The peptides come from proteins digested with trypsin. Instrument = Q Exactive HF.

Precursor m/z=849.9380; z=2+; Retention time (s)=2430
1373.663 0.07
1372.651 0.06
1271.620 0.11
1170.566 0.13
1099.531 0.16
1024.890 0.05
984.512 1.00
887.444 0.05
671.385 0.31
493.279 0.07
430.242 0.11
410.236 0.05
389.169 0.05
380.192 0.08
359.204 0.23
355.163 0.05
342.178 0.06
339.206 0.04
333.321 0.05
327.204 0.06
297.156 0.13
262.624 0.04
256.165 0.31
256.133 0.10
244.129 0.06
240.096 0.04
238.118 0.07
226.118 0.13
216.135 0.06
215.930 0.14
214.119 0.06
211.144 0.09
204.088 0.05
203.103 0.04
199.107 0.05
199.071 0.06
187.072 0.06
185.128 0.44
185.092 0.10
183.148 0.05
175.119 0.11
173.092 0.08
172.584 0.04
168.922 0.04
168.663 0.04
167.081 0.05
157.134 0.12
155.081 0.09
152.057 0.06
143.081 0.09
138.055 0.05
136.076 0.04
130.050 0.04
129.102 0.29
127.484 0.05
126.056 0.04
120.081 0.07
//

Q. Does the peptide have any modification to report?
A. No, none.

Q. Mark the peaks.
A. 143.081 -> internal AA | 155.081 -> internal AT-H2O | 157.134 -> a2 | 167.081 -> internal PS-H2O | 173.092 -> internal AT | 175.119 -> y1 | 185.092 -> internal PS | 185.128 -> b2 | 187.072 -> internal AD | 199.107 -> internal PT | 203.103 -> internal TT | 214.119 -> internal AAA | 226.118 -> internal AAT-H2O | 244.129 -> internal AAT | 256.165 -> b3 | 297.156 -> internal QAP | 327.204 -> b4 | 342.178 -> y3-NH3 | 359.204 -> y3 | 389.169 -> internal TTAD | 410.236 -> b5-H2O | 430.242 -> y4 | 671.385 -> y6 | 887.444 -> y8 | 984.512 -> y9 | 1099.531 -> y10 | 1170.566 -> y11 | 1271.620 -> y12 | 1372.651 -> y13 | 1373.663 -> y13+i

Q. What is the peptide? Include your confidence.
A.
1. IAAATTADPTDLQAPSR [almost certain]

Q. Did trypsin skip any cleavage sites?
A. None were missed.

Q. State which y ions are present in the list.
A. y1, y3, y4, y6, y8, y9, y10, y11, y12 and y13.

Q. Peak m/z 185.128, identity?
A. The peak at m/z 185.128 belongs to b2, i.e. the first 2 residues (IA), charge 1+.

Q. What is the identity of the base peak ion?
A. The signal at m/z 984.512 corresponds to y9, namely the last 9 residues (PTDLQAPSR), charge 1+.